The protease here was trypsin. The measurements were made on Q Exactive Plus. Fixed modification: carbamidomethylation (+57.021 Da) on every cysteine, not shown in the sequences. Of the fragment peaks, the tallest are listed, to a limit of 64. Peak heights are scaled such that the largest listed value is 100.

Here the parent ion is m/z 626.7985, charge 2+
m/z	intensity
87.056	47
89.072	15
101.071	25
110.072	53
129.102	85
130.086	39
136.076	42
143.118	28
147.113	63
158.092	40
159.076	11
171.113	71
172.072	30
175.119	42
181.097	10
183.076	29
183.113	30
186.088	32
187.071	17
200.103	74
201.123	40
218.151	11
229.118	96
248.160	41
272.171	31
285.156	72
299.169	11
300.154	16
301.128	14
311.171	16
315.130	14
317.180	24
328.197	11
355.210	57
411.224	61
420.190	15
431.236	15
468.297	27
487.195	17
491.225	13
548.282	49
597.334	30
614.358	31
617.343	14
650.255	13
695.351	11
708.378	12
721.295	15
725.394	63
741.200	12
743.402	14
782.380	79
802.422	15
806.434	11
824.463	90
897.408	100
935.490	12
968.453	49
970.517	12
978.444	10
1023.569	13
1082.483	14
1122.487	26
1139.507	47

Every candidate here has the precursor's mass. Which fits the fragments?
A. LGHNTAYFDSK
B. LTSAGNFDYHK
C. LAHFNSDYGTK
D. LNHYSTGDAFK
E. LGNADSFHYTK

LGNADSFHYTK, candidate E. The number of matched b and y ions is 4 for A, 2 for B, 3 for C, 2 for D and 12 for E.

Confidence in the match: 99%
Matched peaks:
- 897.408: y7
- 129.102: y1-H2O
- 782.380: y6
- 285.156: b3
- 171.113: b2
- 147.113: y1
- 411.224: y3
- 110.072: Imm-H
- 968.453: y8
- 548.282: y4
- 1139.507: y10
- 87.056: Imm-N
- 136.076: Imm-Y
- 248.160: y2
- 130.086: y1-NH3
- 143.118: a2
- 1122.487: y10-NH3
- 487.195: int DSFH
- 1082.483: y9
- 695.351: y5